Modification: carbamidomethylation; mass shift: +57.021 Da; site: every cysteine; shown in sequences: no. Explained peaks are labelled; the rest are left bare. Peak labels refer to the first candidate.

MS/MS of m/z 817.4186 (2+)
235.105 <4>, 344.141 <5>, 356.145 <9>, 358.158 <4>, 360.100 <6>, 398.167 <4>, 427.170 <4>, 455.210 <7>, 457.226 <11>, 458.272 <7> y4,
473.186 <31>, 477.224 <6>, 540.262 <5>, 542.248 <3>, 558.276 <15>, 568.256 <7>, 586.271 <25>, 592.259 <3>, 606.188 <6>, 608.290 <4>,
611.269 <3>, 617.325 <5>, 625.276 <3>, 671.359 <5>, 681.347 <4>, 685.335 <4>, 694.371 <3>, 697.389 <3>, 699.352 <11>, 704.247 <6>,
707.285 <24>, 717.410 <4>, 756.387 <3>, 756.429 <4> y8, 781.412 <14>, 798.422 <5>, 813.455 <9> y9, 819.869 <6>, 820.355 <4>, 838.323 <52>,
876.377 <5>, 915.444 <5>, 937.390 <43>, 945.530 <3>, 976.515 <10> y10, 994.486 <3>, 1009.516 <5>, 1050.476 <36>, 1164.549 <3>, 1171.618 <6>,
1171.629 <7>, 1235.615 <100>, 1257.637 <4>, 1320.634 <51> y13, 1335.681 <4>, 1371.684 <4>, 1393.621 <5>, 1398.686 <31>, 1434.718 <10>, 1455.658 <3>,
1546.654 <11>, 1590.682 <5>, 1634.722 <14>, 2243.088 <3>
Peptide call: ISLPSCYGGIGAPVSR (0.90)
PTMs: only the fixed ones; Calculated monoisotopic mass: 1632.8294 Da; Error: -4.1 ppm; Cleavages seen: 5 of 15; Precursor neutral mass: 1632.823 Da

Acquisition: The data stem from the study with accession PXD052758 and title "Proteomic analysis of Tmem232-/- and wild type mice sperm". Species sampled: Mus musculus. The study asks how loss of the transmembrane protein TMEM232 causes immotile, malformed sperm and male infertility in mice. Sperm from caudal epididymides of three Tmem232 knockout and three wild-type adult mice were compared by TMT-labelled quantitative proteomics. Sample details: material: sperm from caudal epididymis; time: 8 weeks old; multiplexed genotypes: Tmem232 knockout and wild type. The proteins were cleaved with trypsin. Measured on timsTOF Pro. Where isotope peaks gave a fragment's charge, it was converted to its singly charged m/z.